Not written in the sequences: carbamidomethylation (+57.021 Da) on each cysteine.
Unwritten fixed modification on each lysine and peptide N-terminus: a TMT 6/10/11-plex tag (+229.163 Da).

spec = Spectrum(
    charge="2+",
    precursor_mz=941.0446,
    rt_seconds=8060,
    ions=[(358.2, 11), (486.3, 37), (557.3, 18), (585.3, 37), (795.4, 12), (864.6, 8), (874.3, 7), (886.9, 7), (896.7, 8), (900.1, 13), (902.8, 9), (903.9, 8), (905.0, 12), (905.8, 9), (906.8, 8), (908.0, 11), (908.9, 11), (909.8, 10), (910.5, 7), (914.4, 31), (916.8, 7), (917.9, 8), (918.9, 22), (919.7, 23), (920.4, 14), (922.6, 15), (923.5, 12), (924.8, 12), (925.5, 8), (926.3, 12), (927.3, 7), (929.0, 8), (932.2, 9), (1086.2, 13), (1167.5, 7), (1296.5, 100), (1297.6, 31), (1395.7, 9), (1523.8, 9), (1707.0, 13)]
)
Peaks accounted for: y9 = 1086.2; y11 = 1296.5; y12 = 1395.7; y13 = 1523.8; b1 = 358.2; b2 = 486.3; b3 = 585.3; b5 = 795.4; b8 = 1167.5; b13 = 1707.0; b6-NH3 = 925.5; a3 = 557.3; a6 = 914.4; precursor-H2O++ = 932.2; y11 isotope = 1297.6
Top hit: QQVPIFPQPLITDR - 90%
Elemental formula: C84[13C]4H142N21[15N]O23
Precursor mass error: +1.3 ppm
Backbone bonds with an ion: 6 of 13
Protein: Fas-activated serine/threonine kinase (FASTK, Q14296)
Organism: Homo sapiens
Residues whose order the peaks leave open: P4-I5, F6-Q8, P9-D13

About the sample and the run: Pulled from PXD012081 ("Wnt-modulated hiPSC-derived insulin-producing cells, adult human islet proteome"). The sample was sourced from Homo sapiens. Sample conditions: run type: fraction series; material: hiPSC-derived pancreatic endocrine cells and adult pancreatic islets (mixed in TMT pool); extract: basic pH reversed-phase peptide fraction. The proteins underwent trypsin digestion. Which instrument and fragmentation? Orbitrap Fusion and CID. Expect fragment mass errors of up to 0.5 m/z.